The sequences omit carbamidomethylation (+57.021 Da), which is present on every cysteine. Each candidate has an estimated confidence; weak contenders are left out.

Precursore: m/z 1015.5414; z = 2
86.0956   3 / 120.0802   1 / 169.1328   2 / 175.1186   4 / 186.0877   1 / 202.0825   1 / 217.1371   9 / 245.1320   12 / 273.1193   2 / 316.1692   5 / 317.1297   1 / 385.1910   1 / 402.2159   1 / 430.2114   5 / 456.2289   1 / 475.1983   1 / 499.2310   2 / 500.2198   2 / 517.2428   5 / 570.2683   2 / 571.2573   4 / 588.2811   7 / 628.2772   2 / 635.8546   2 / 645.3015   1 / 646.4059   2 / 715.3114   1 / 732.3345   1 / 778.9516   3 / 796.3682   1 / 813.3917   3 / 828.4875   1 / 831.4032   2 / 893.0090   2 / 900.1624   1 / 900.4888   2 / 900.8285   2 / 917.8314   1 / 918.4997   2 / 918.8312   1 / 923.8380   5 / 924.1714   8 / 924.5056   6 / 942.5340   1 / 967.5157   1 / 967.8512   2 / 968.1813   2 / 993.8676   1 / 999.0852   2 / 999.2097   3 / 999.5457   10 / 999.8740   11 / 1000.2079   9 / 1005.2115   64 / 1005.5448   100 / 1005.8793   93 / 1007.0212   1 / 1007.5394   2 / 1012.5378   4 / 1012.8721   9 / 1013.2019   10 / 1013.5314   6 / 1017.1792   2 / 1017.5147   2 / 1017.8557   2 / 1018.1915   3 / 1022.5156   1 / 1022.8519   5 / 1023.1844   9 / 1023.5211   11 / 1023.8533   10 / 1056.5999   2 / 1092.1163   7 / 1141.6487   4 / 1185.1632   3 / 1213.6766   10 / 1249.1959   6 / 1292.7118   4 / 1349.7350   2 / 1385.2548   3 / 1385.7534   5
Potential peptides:
1. LMANSAGSVADLVEVGIRVE - 90%
Modified residues: none
Formula: C86H148N24O30S
Calculated monoisotopic mass: 2029.0514 Da
Mass error: +8.3 ppm
Observed mass: 2029.068 Da
Cleavage: one end was not made by the enzyme
Residues the ladder does not order: L1-M2, A10-E20
Marked peaks: [(245.1320, "b(2)"), (217.1371, "a(2)"), (588.2811, "b(6)"), (430.2114, "b(4)"), (1385.7534, "y(13)"), (517.2428, "b(5)"), (316.1692, "b(3)"), (571.2573, "b(6)-NH3"), (86.0956, "imm. L/I"), (813.3917, "b(9)-H2O"), (570.2683, "b(6)-H2O"), (499.2310, "b(5)-H2O"), (831.4032, "b(9)"), (500.2198, "b(5)-NH3"), (628.2772, "b(7)-NH3"), (715.3114, "b(8)-NH3"), (402.2159, "a(4)"), (732.3345, "b(8)"), (1007.0212, "p-NH3²⁺"), (645.3015, "b(7)")]

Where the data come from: The enzyme used for digestion was trypsin. The fragments were produced by CID.